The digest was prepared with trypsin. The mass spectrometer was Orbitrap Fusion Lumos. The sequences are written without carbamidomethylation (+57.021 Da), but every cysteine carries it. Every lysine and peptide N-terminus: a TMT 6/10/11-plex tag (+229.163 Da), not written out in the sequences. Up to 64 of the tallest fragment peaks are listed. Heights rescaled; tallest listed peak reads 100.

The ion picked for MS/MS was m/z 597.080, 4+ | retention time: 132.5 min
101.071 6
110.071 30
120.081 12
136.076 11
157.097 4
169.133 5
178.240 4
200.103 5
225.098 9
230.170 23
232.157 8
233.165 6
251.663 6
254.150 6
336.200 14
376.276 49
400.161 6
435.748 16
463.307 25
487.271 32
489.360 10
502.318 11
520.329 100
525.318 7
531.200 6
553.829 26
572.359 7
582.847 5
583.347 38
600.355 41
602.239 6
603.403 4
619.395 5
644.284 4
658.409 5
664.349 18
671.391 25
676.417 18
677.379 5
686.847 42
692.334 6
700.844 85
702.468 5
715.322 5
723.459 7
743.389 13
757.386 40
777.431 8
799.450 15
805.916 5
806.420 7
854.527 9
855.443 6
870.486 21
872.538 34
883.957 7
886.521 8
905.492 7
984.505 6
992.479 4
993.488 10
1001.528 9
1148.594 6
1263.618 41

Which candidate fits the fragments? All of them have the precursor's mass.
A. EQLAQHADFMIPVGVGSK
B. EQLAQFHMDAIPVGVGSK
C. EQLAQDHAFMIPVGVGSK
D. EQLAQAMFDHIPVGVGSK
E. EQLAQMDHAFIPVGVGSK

D, peptide EQLAQAMFDHIPVGVGSK.

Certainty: 99%
Peak assignments:
520.329 → y3
700.844 → b10^2
376.276 → y1
1263.618 → b9
600.355 → b3
757.386 → b11^2
872.538 → y7
487.271 → b2
110.071 → Imm-H
463.307 → y2
671.391 → b4
230.170 → cleaved tag
870.486 → b6
676.417 → y5
799.450 → b5
120.081 → Imm-F
502.318 → y3-H2O
854.527 → y7-H2O
1001.528 → b7
232.157 → y2^2
883.957 → b14^2
806.420 → b12^2 13C
572.359 → a3
855.443 → b13^2
400.161 → internal-FDH
692.334 → b10-NH3^2
251.663 → y3-H2O^2
254.150 → internal-PVG
1148.594 → b8
531.200 → internal-MFDH
984.505 → b7-NH3
101.071 → Imm-Q
805.916 → b12^2
619.395 → y4
200.103 → internal-AQ
658.409 → y5-H2O
157.097 → internal-VG